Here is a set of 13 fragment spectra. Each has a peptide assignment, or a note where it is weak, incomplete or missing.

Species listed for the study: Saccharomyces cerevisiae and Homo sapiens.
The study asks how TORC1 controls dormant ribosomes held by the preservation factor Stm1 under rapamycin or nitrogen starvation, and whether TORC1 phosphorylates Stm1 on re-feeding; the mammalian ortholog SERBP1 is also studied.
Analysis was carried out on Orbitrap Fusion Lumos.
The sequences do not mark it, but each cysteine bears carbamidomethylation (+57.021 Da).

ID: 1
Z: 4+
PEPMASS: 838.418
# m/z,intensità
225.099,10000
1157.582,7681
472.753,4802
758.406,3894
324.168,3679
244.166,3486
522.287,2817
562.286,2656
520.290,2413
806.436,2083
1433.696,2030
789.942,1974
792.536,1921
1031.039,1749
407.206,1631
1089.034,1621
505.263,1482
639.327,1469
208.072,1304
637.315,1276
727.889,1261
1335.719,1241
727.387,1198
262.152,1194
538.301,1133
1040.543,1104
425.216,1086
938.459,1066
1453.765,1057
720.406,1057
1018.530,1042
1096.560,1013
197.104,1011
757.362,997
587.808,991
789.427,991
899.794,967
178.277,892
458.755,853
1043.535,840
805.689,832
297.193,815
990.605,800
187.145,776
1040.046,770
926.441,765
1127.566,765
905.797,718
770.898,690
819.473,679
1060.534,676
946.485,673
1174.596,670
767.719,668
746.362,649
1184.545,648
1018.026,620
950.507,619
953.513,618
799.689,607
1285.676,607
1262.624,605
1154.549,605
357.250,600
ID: SHVTIPTAHVMPS[Phospho]TLGTSPAKPNSTPVGPSSSK (less likely); or SHVTIPTAHVMPSTLGTS[Phospho]PAKPNSTPVGPSSSK (less likely); or SHVTIPTAHVMPST[Phospho]LGTSPAKPNSTPVGPSSSK (less likely); or SHVTIPTAHVMPSTLGT[Phospho]SPAKPNSTPVGPSSSK (less likely)
Localization is not certain.
Annotated peaks, assuming the first: 225.099: b2, 1157.582: y12, 472.753: b9^2+, 758.406: y8, 324.168: b3, 522.287: b10^2+, 562.286: y6, 520.290: b5-H2O, 407.206: b4-H2O, 1089.034: y22^2+, 505.263: y5, 637.315: int PTAHVM, 727.889: y15^2+ iso1, 727.387: y15^2+, 538.301: b5, 1040.543: y22-H3PO4^2+ iso1, 425.216: b4, 938.459: y28^3+, 1453.765: y15, 197.104: a2, 587.808: b11^2+, 789.427: b8-H2O, 297.193: int PAK, 1040.046: y22-H3PO4^2+, 770.898: y16^2+, 1060.534: y11, 946.485: y10, 1174.596: b11, 1285.676: y13, 1154.549: y23^2+

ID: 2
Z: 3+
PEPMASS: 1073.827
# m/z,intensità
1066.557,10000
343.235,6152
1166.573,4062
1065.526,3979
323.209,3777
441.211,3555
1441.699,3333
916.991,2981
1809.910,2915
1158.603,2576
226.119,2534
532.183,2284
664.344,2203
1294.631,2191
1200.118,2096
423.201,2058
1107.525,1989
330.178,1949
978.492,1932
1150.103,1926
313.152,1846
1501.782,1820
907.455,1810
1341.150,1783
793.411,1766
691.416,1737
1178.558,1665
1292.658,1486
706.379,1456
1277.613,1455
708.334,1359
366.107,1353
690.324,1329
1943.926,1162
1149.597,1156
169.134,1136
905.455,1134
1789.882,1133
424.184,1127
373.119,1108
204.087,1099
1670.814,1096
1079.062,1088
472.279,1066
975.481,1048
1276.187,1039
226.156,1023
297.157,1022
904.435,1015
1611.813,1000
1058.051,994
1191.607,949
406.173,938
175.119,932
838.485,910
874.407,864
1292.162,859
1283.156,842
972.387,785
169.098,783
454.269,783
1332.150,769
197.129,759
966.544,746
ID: GSVS[Phospho]QPSTPS[Phospho]PPKPTGIFQTSANSSFEPVK (less likely); or GSVS[Phospho]QPST[Phospho]PSPPKPTGIFQTSANSSFEPVK (less likely); or GS[Phospho]VSQPSTPS[Phospho]PPKPTGIFQTSANSSFEPVK (less likely); or GS[Phospho]VSQPST[Phospho]PSPPKPTGIFQTSANSSFEPVK (less likely)
Localization is not certain.
Annotated peaks, assuming the first: 1066.557: y20^2+, 343.235: y3, 1166.573: y11, 1065.526: y10, 323.209: int PPK, 441.211: b5-H3PO4, 1441.699: y13, 1809.910: y17, 226.119: b3-H2O, 1294.631: y12, 1200.118: y23-H3PO4^2+, 978.492: y9, 1150.103: y22-H3PO4^2+ iso1, 313.152: b4-H3PO4, 907.455: y8, 1341.150: y25^2+, 793.411: y7, 1292.658: y25-H3PO4^2+ iso1, 706.379: y6, 1277.613: y12-NH3, 366.107: int TPS[Phospho], 1149.597: y22-H3PO4^2+, 169.134: int PV-CO, 905.455: y17^2+, 472.279: y4, 226.156: int PK, 1611.813: y15, 1058.051: y20-NH3^2+, 1292.162: y25-H3PO4^2+, 454.269: y4-H2O, 1332.150: y25-H2O^2+, 197.129: int PV

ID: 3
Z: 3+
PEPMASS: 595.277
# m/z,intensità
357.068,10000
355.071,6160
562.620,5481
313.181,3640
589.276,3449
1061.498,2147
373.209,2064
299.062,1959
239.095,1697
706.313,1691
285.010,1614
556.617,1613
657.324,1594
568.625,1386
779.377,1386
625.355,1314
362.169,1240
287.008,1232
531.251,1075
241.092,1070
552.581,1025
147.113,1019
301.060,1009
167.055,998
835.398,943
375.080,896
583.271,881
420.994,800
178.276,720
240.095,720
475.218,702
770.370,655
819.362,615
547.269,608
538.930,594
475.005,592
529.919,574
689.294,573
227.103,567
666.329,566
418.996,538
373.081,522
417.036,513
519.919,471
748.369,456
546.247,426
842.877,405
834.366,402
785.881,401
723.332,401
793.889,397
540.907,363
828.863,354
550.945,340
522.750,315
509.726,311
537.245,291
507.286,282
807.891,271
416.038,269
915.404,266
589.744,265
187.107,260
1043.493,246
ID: VSGRRS[Phospho]PESCSKPEK (almost certain)
PTMs: phosphorylation on S6 | Calculated monoisotopic mass: 1782.8084 Da | Backbone bonds with an ion: 7 of 14
Annotated peaks: 562.620: p-H3PO4^3+, 313.181: b6-H3PO4^2+, 589.276: p-H2O^3+, 1061.498: y9, 373.209: y3, 706.313: b12^2+, 657.324: b12-H3PO4^2+, 625.355: b6-H3PO4, 362.169: b6^2+, 531.251: y9^2+, 147.113: y1, 835.398: y7, 475.218: b8^2+, 770.370: b14-H3PO4^2+, 819.362: b14^2+, 689.294: int PESCSK, 227.103: int PE, 748.369: y6, 842.877: y14^2+, 834.366: y14-NH3^2+, 723.332: b6, 793.889: y14-H3PO4^2+, 509.726: b9-H2O^2+, 589.744: b10-H2O^2+, 187.107: b2, 1043.493: y9-H2O

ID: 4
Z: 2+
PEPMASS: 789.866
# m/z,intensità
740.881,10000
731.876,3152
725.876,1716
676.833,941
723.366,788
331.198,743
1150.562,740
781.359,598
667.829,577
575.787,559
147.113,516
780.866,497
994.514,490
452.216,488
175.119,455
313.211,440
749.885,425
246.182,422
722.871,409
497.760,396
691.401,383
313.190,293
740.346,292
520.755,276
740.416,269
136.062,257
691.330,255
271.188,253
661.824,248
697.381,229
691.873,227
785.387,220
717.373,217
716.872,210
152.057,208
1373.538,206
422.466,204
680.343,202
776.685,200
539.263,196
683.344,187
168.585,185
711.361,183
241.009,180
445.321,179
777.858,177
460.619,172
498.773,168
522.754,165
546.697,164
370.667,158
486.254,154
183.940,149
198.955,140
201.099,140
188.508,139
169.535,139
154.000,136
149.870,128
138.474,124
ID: no confident match

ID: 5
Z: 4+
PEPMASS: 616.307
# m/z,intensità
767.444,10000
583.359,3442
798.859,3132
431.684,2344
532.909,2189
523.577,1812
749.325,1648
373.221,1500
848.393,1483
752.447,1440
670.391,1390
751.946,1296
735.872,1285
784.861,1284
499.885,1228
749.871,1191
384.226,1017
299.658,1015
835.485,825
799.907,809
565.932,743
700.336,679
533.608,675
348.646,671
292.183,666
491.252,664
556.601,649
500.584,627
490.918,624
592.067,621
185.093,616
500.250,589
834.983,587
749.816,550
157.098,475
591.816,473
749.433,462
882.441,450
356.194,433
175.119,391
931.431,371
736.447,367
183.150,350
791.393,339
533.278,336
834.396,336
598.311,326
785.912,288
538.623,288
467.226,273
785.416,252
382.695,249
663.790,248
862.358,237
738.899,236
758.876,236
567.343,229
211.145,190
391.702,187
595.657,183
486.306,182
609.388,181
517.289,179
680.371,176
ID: SRERS[Phospho]PS[Phospho]PLRGNVVPSPLPTR (highly likely)
PTMs: phosphorylation on S5 and phosphorylation on S7 | Calculated monoisotopic mass: 2461.1992 Da | Backbone bonds with an ion: 11 of 20
Annotated peaks: 767.444: y7, 583.359: y5, 798.859: b13^2+, 431.684: b7-H3PO4^2+, 532.909: b13^3+, 749.325: b12^2+, 373.221: y3, 848.393: b14^2+, 752.447: y14^2+ iso1, 670.391: y6, 751.946: y14^2+, 499.885: b12^3+, 749.871: b13-H3PO4^2+, 384.226: y7^2+, 299.658: b5-H3PO4^2+, 835.485: y16-H3PO4^2+ iso1, 565.932: b14^3+, 700.336: b12-H3PO4^2+, 348.646: b5^2+, 292.183: y5^2+, 592.067: p-H3PO4^4+ iso1, 185.093: int PS, 834.983: y16-H3PO4^2+, 749.816: b12^2+ iso1, 157.098: int PS-CO, 591.816: p-H3PO4^4+, 749.433: y7-H2O, 356.194: y3-NH3, 175.119: y1, 931.431: b16-H2O^2+, 183.150: int PL-CO, 598.311: b5-H3PO4, 663.790: b10^2+, 862.358: b7-H3PO4, 211.145: int PL, 486.306: y4

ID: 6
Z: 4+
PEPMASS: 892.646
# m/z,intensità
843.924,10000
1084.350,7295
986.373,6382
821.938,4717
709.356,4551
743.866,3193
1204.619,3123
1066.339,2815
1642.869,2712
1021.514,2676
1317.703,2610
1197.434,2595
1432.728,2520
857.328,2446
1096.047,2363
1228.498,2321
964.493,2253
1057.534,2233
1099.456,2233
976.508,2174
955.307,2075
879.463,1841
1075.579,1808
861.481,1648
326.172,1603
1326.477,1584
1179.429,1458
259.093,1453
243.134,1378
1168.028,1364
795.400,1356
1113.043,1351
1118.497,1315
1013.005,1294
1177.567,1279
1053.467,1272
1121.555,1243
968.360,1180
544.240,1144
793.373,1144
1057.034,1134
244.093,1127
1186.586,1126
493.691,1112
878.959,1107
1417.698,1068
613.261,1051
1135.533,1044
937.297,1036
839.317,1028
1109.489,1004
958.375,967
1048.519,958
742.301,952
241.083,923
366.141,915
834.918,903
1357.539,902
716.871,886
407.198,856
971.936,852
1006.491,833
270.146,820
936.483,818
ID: EREES[Phospho]EDELEEANGNNPIDIEVDQNKESKK (almost certain)
PTMs: phosphorylation on S5 | Calculated monoisotopic mass: 3566.5534 Da | Backbone bonds with an ion: 16 of 29
Annotated peaks: 1084.350: b8, 986.373: b8-H3PO4, 821.938: y14^2+, 1204.619: y10, 1066.339: b8-H2O, 1642.869: y14, 1021.514: y18^2+, 1317.703: y11, 1197.434: b9, 1432.728: y12, 857.328: b7-H3PO4, 1228.498: b10-H3PO4, 964.493: y17^2+, 1057.534: y19^2+ iso1, 1099.456: b9-H3PO4, 976.508: y8, 955.307: b7, 879.463: y15^2+ iso1, 1075.579: y9, 861.481: y7, 326.172: y8^3+, 1326.477: b10, 1179.429: b9-H2O, 259.093: int EE, 243.134: int EL, 1113.043: y20-NH3^2+, 1013.005: y18-NH3^2+, 1177.567: y21-NH3^2+, 1121.555: y20^2+, 544.240: b4, 1057.034: y19^2+, 244.093: int DQ, 493.691: b8-H3PO4^2+, 878.959: y15^2+, 613.261: b5-H3PO4, 937.297: b7-H2O, 1048.519: y19-NH3^2+, 742.301: b6-H3PO4, 241.083: int EE-H2O, 1357.539: b11-H3PO4, 716.871: y12^2+

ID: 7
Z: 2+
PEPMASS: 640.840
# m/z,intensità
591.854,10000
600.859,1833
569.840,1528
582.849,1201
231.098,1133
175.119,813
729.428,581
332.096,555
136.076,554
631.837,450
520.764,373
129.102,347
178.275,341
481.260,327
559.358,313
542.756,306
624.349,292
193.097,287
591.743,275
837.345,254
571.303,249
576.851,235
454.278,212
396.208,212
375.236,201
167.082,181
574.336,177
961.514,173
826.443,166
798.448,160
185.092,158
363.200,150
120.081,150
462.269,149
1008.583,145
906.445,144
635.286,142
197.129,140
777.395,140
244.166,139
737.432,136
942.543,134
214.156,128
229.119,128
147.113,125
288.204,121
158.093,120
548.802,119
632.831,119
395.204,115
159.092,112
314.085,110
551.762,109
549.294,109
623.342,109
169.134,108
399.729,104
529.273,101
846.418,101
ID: SPLRT[Phospho]SLASLR (about even); or SPLRTS[Phospho]LASLR (about even)
Localization is not certain.
Annotated peaks, assuming the first: 591.854: p-H3PO4^2+, 175.119: y1, 729.428: y7-H3PO4, 631.837: p-H2O^2+, 559.358: y5, 624.349: b6-H3PO4, 454.278: b4, 375.236: y3, 167.082: b2-H2O, 185.092: b2, 1008.583: b10-H3PO4, 906.445: b8, 635.286: b5, 737.432: b7-H3PO4, 288.204: y2, 158.093: y1-NH3, 548.802: y9^2+, 549.294: y9^2+ iso1

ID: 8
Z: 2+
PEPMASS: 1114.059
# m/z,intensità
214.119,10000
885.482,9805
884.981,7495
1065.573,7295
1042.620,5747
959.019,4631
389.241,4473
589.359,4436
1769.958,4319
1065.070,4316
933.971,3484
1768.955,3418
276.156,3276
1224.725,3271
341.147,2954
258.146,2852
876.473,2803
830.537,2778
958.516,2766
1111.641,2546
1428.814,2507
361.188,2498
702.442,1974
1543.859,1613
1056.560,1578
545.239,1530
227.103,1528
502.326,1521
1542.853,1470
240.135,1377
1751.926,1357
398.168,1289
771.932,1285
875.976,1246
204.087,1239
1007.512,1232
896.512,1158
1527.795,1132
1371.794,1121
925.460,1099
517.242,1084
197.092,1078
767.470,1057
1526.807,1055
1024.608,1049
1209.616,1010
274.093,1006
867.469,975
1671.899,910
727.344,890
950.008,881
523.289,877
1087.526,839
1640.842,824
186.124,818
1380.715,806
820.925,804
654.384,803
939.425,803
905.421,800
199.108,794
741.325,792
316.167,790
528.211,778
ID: VNFPENGFLS[Phospho]PDKLSLLEK (almost certain)
PTMs: phosphorylation on S10 | Calculated monoisotopic mass: 2226.0974 Da | Backbone bonds with an ion: 13 of 18
Annotated peaks: 214.119: b2, 885.482: y16-H3PO4^2+ iso1, 884.981: y16-H3PO4^2+, 1065.573: p-H3PO4^2+ iso1, 1042.620: y9, 959.019: y17-H3PO4^2+ iso1, 389.241: y3, 589.359: y5, 1769.958: y16-H3PO4 iso1, 1065.070: p-H3PO4^2+, 933.971: y16^2+, 1768.955: y16-H3PO4, 276.156: y2, 1224.725: y11-H3PO4, 341.147: int PEN, 258.146: y2-H2O, 830.537: y7, 958.516: y17-H3PO4^2+, 1111.641: y10-H3PO4, 1428.814: y13-H3PO4, 361.188: b3, 702.442: y6, 1543.859: y14-H3PO4 iso1, 545.239: int PENGF, 227.103: int PE, 502.326: y4, 1542.853: y14-H3PO4, 398.168: int PENG, 771.932: y14-H3PO4^2+, 1007.512: y17^2+, 1527.795: y13 iso1, 1371.794: y12-H3PO4, 925.460: y16-NH3^2+, 197.092: b2-NH3, 1526.807: y13, 1024.608: y9-H2O, 1209.616: y10, 1671.899: y15-H3PO4, 1087.526: b10-H3PO4, 1640.842: y14, 186.124: a2, 820.925: y14^2+, 654.384: int PDKLSL, 905.421: b8, 199.108: int PE-CO, 741.325: b7-NH3

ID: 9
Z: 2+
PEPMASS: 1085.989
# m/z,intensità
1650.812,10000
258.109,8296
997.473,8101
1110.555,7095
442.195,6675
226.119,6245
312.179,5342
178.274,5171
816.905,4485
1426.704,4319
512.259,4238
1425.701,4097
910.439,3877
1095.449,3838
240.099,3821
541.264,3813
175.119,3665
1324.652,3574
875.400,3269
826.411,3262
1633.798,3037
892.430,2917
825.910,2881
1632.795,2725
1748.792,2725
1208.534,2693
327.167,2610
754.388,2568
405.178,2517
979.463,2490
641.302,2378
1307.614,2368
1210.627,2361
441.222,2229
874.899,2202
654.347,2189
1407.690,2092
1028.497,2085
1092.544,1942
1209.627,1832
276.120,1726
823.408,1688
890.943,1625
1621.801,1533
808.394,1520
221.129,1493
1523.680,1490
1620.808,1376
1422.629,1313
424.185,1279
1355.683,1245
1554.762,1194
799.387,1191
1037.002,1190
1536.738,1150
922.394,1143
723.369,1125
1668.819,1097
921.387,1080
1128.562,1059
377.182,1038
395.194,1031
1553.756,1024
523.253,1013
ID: SSTFPQTDVLSSS[Phospho]LEAEHR (almost certain)
PTMs: phosphorylation on S13 | Calculated monoisotopic mass: 2169.9580 Da | Backbone bonds with an ion: 14 of 18
Annotated peaks: 1650.812: y15-H3PO4, 258.109: b3-H2O, 997.473: y9-H3PO4, 1110.555: y10-H3PO4, 442.195: int PQTD, 226.119: int PQ, 312.179: y2, 1426.704: y13-H3PO4 iso1, 512.259: y4, 1425.701: y13-H3PO4, 910.439: y8-H3PO4, 1095.449: y9, 541.264: int PQTDV, 175.119: y1, 1324.652: y12-H3PO4, 875.400: y15^2+ iso1, 826.411: y15-H3PO4^2+ iso1, 1633.798: b16-H3PO4 iso1, 825.910: y15-H3PO4^2+, 1632.795: b16-H3PO4, 1748.792: y15, 1208.534: y10, 327.167: int PQT, 754.388: y6, 405.178: b4-H2O, 641.302: y5, 1307.614: y11, 1210.627: y11-H3PO4 iso1, 441.222: y3, 874.899: y15^2+, 654.347: int PQTDVL, 1209.627: y11-H3PO4, 276.120: b3, 823.408: y7-H3PO4, 1523.680: y13, 1422.629: y12, 1554.762: y14-H3PO4 iso1, 1037.002: p-H3PO4^2+, 922.394: y7 iso1, 921.387: y7, 1553.756: y14-H3PO4

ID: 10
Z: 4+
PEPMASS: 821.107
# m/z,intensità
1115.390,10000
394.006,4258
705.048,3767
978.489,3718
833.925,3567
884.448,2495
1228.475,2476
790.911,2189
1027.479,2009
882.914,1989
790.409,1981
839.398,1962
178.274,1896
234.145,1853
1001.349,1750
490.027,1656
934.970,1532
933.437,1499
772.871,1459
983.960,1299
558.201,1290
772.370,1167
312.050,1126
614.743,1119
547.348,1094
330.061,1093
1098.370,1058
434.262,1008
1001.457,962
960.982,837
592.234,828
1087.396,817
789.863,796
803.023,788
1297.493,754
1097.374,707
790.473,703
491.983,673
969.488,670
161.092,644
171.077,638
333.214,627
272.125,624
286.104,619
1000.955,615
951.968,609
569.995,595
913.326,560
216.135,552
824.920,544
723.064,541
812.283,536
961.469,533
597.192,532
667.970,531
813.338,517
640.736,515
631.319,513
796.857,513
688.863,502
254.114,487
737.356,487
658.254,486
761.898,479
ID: unknown

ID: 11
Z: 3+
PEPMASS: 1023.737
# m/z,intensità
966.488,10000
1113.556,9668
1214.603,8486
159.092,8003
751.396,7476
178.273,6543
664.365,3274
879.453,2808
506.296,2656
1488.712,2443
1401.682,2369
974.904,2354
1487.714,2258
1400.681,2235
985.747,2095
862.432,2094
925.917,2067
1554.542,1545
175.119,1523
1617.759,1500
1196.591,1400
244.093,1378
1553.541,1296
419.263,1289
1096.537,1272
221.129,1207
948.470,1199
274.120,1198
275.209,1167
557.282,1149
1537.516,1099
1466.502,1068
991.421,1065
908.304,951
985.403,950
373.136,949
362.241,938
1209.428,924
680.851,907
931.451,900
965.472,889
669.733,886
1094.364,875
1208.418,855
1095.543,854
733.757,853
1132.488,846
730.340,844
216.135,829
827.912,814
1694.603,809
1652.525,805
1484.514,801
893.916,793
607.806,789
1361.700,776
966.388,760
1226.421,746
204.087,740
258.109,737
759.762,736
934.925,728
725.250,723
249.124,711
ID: GNSS[Phospho]DHEGCWNEESWTFSQSGTSGSKK (about even); or GNS[Phospho]SDHEGCWNEESWTFSQSGTSGSKK (about even)
Localization is not certain.
Annotated peaks, assuming the first: 966.488: y10, 1113.556: y11, 1214.603: y12, 159.092: imm W, 751.396: y8, 664.365: y7, 879.453: y9, 506.296: y5, 1488.712: y14 iso1, 1401.682: y13 iso1, 1487.714: y14, 1400.681: y13, 862.432: y9-NH3, 1196.591: y12-H2O, 244.093: int NE, 419.263: y4, 1096.537: y11-NH3, 221.129: int TF-CO, 948.470: y10-H2O, 274.120: int SW, 275.209: y2, 557.282: y11^2+, 373.136: int NEE, 362.241: y3, 1095.543: y11-H2O, 216.135: int SK, 1484.514: b13-H3PO4, 607.806: y12^2+, 1226.421: b11-H3PO4, 249.124: int TF

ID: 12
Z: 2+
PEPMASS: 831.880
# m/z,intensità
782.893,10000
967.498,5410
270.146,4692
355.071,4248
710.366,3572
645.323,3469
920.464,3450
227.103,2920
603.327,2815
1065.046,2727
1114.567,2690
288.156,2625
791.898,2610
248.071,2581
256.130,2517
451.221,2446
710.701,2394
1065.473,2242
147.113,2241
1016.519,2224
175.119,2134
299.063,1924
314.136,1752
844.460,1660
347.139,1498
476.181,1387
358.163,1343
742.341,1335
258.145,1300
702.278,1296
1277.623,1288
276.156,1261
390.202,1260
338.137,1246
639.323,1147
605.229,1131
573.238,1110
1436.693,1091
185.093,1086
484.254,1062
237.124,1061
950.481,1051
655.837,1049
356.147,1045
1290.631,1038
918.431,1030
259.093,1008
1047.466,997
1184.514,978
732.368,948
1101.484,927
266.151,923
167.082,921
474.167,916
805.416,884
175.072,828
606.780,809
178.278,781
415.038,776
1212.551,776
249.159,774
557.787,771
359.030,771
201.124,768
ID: SSLYFPRS[Phospho]PSANEK (almost certain)
PTMs: phosphorylation on S8 | Calculated monoisotopic mass: 1661.7451 Da | Backbone bonds with an ion: 8 of 13
Annotated peaks: 782.893: p-H3PO4^2+, 967.498: y9-H3PO4, 270.146: b3-H2O, 645.323: y6, 920.464: b8-H3PO4, 1114.567: y10-H3PO4, 288.156: b3, 256.130: int PSA, 451.221: b4, 1065.473: y9, 147.113: y1, 258.145: y2-H2O, 1277.623: y11-H3PO4, 276.156: y2, 390.202: y3, 639.323: y11-H3PO4^2+, 185.093: int PS, 484.254: y9-H3PO4^2+, 1047.466: y9-H2O, 1184.514: b10-H2O, 167.082: int PS-H2O, 175.072: b2, 606.780: y10^2+, 1212.551: y10, 557.787: y10-H3PO4^2+, 201.124: int SL

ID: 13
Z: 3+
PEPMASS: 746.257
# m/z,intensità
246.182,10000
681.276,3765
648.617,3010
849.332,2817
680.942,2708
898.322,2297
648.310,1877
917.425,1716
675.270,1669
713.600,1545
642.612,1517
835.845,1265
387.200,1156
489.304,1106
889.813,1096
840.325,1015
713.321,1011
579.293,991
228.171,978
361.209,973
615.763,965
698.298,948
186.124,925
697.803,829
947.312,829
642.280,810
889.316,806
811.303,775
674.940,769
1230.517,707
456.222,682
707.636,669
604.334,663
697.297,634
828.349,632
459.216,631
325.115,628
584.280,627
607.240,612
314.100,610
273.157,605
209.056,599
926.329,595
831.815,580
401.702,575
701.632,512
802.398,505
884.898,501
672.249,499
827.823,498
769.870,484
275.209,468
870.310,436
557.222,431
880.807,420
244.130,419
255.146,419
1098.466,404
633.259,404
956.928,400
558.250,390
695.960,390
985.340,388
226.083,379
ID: SGKNS[Phospho]QEDS[Phospho]EDS[Phospho]EDKDVK (highly likely); or S[Phospho]GKNSQEDS[Phospho]EDS[Phospho]EDKDVK (less likely)
Localization is not certain.
PTMs: phosphorylation on S5, phosphorylation on S9 and phosphorylation on S12 | Calculated monoisotopic mass: 2235.7495 Da | Backbone bonds with an ion: 8 of 17
Annotated peaks, assuming the first: 246.182: y2, 898.322: a8, 917.425: y8-H3PO4, 713.600: p-H3PO4^3+, 387.200: b4, 489.304: y4, 713.321: b7-H3PO4, 228.171: y2-H2O, 361.209: y3, 947.312: b16-H3PO4^2+, 811.303: b7, 456.222: b5-H3PO4, 604.334: y5, 828.349: b8-H3PO4, 459.216: y8-H3PO4^2+, 584.280: b6-H3PO4, 607.240: y10-H3PO4^2+, 273.157: b3, 926.329: b8, 401.702: y7-H3PO4^2+, 802.398: y7-H3PO4, 255.146: b3-H2O